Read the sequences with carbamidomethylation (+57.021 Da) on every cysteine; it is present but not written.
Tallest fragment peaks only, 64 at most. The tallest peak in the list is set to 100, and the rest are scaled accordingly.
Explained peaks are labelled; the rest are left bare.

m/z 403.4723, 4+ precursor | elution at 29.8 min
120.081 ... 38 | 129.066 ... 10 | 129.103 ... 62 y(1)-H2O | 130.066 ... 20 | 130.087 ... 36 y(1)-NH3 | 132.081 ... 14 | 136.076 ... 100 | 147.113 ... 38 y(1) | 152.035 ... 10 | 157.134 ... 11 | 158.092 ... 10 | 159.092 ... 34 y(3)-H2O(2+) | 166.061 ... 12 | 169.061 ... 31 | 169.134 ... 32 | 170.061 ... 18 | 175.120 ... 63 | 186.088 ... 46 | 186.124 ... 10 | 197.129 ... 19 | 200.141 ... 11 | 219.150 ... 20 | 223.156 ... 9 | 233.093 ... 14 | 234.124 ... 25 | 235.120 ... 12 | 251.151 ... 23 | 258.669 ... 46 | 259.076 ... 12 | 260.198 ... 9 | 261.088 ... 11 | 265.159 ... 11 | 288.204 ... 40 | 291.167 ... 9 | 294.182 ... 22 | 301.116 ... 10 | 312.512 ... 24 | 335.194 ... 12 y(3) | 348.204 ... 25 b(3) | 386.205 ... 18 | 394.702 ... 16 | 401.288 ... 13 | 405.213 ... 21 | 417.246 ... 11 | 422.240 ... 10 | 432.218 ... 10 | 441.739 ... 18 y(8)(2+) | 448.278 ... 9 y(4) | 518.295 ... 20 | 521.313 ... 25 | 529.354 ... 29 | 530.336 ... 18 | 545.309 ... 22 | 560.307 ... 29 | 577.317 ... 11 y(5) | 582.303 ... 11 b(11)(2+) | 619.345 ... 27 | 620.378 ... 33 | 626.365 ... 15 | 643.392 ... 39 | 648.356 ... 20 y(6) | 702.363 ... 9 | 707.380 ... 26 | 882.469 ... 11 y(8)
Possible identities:
* PLHPVANPHAEISTK (99%)
PTMs: none
Elemental formula: C72H115N21O21
Monoisotopic mass: 1609.8576 Da
Bond coverage: 7 of 14
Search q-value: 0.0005
Protein match: Cell growth-regulating nucleolar protein (LYAR, Q9NX58)
Organism: Homo sapiens
Observed mass: 1609.860 Da
Order taken from the database: P1-H3, P4-N7, P8-H9, S13-T14

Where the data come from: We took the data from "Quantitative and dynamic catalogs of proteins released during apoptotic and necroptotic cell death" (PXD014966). The sample was obtained from Homo sapiens. Recorded for this sample: time: 1 h; method: label-free. Enzymatic digestion was performed using trypsin. Fragmentation technique: HCD.